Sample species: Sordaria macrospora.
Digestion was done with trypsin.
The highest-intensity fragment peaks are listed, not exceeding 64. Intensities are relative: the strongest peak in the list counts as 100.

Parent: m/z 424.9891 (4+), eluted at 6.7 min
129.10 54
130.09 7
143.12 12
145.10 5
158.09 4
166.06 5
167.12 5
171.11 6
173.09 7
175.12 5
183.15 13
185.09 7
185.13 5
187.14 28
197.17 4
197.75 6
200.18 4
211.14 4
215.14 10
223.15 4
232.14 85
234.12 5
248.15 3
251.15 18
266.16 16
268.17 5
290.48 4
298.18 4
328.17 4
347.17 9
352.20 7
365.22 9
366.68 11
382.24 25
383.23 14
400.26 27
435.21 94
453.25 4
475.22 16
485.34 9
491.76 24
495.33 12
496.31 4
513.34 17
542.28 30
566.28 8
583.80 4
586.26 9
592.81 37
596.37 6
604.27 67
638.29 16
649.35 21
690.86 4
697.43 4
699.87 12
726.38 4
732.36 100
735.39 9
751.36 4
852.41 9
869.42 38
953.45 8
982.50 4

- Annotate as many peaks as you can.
  y6 = 732.36, y7^2 = 435.21, y2 = 232.14, y5 = 604.27, y7 = 869.42, y10^2 = 592.81, y9^2 = 542.28, internal TL-CO = 187.14, b4 = 400.26, b4-H2O = 382.24, y8^2 = 491.76, y11^2 = 649.35, internal LH = 251.15, b5 = 513.34, y4 = 475.22, internal HK = 266.16, b4-NH3 = 383.23, b5-H2O = 495.33, internal VA-CO = 143.12, y12^2 = 699.87, y6^2 = 366.68, internal TL = 215.14, a5 = 485.34, y13^2 = 735.39, y3 = 347.17, y5-H2O = 586.26, internal AT = 173.09, internal TLH = 352.20, b6-H2O = 596.37, internal VA = 171.11, internal AT-CO = 145.10, y1 = 175.12, y8 = 982.50, y1-NH3 = 158.09, y8^3 = 328.17, internal TTLH = 453.25, y10-H2O^2 = 583.80, b2-NH3 = 211.14, internal LH-CO = 223.15, y7^3 = 290.48, b5-NH3 = 496.31, a2 = 200.18, y13-H2O^2 = 726.38, y12-H2O^2 = 690.86, b7-H2O = 697.43

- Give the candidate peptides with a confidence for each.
  1) KVATLTTLHKEQDGR (99%)

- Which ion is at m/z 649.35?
  The peak at m/z 649.35 is assigned to y11^2, which represents the last 11 residues (LTTLHKEQDGR), charge 2+.